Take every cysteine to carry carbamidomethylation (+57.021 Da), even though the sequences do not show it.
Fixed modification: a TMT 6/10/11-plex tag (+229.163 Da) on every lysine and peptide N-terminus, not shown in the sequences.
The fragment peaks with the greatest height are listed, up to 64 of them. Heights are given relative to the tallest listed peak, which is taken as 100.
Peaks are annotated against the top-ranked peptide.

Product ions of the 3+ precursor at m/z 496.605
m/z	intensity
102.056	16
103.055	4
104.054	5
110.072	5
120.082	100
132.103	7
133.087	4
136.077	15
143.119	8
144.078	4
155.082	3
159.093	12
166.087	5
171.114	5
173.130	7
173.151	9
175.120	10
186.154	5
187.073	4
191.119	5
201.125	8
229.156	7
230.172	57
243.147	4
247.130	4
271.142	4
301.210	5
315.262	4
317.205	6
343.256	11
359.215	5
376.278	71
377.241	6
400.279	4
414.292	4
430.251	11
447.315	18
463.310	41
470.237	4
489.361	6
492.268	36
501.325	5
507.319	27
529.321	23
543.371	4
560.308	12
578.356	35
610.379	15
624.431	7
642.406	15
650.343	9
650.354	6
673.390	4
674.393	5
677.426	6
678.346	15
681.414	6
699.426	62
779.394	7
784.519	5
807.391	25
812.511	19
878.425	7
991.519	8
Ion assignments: imm E at 102.056, imm F at 120.082, imm W at 159.093, tag ion at 230.172, y1 at 376.278, b1 at 377.241, y2 at 463.310, b2 at 492.268, y3 at 610.379, a3 at 650.354, b3 at 678.346, y4 at 681.414, a4 at 779.394, b4 at 807.391, b5 at 878.425
Shortlist:
1) FDWEAFSK: very high, 99%
Modifications: only the fixed ones; Chemical formula: C66[13C]8H104N12[15N]2O18; Matched intensity: 48%; Bonds covered: 7 of 7; Species: Cupriavidus necator; Neutral mass: 1486.793 Da; Termini: one end was not made by the enzyme; Order taken from the database: none

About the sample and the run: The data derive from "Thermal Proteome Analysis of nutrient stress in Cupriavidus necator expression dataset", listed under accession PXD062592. The sample material stems from Cupriavidus necator H16. The sample: strain: H16; material: cells. Enzymatic digestion was performed using trypsin. MS instrument: Q Exactive. The peak lists were processed by MaxQuant, which moves fragments of known charge to their 1+ m/z.